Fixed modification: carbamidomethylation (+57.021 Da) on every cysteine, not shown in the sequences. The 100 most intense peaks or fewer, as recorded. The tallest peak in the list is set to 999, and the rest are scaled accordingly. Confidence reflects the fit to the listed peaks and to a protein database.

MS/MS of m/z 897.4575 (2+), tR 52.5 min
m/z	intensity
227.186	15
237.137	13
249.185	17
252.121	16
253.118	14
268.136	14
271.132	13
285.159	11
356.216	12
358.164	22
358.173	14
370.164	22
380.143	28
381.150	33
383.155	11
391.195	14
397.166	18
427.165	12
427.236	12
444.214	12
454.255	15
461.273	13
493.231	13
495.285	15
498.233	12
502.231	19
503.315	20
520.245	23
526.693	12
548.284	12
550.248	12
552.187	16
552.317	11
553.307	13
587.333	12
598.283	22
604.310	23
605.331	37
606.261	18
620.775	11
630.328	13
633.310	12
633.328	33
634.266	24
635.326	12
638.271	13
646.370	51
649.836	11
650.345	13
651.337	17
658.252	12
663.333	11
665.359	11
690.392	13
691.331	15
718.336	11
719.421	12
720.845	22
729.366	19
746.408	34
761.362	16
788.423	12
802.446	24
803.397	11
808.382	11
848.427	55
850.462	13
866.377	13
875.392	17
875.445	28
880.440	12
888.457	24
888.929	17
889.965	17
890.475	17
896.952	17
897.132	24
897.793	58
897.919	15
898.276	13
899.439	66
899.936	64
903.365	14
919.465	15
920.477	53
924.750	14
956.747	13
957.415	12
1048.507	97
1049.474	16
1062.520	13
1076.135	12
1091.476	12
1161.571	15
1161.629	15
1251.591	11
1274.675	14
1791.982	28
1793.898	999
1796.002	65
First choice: KFDEILEASDGIMVAR
Estimated confidence: high
Alternatives: none
Modified residues: none
Calculated monoisotopic mass: 1792.9029 Da
Matched intensity: 49%
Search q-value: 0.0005
Neutral mass: 1792.900 Da
Residues the ladder does not order: K1-D3, S9-D10, G11-R16
Annotation:
p: 1793.90
y10: 1048.51
y8: 848.43
y6: 646.37
a5: 605.33
b6: 746.41
b5: 633.33
b7: 875.45
p-H2O^2+: 888.46
b4: 520.25
b4-H2O: 502.23
y9: 919.47
y12: 1274.68
b3: 391.20

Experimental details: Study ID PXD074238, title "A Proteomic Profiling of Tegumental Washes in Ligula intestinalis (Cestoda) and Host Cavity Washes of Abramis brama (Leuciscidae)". Conditions of this sample: extract: PBS wash with protease inhibitors. The sample was digested using trypsin. What were the spectra measured on? timsTOF Pro.